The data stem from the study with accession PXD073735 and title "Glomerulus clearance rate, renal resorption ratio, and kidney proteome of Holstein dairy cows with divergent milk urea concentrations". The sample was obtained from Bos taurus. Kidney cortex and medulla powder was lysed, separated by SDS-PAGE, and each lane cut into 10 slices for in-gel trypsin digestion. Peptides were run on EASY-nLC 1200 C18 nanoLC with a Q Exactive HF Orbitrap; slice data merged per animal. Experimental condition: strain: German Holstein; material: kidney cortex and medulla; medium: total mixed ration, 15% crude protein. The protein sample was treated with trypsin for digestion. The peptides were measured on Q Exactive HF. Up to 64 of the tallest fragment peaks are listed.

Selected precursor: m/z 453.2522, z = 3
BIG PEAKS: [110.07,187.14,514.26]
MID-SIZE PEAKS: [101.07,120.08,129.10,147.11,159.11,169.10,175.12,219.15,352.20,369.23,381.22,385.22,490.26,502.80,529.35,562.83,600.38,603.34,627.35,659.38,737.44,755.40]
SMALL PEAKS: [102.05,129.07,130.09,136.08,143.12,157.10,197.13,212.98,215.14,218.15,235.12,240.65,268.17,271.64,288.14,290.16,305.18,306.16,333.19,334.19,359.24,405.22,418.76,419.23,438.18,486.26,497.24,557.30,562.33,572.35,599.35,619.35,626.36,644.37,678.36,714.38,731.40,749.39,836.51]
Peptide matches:
1. RLDELQLANSAK | 0.99
Modifications: none
Formula: C57H100N18O20
Theoretical neutral mass: 1356.7361 Da
Bond coverage: 8 of 11
Protein: Myotubularin (MTM1, A6QLT4)
Organism: Bos taurus
Order not shown by the fragments: R1-D3, A8-N9
Interpreted peaks: 101.07 (imm. Q), 102.05 (imm. E), 129.10 (y1-H2O), 130.09 (y1-NH3), 147.11 (y1), 218.15 (y2), 305.18 (y3), 385.22 (b3), 486.26 (a4), 490.26 (y5), 514.26 (b4), 599.35 (a5), 603.34 (y6), 627.35 (b5), 714.38 (y7-NH3), 731.40 (y7), 755.40 (b6)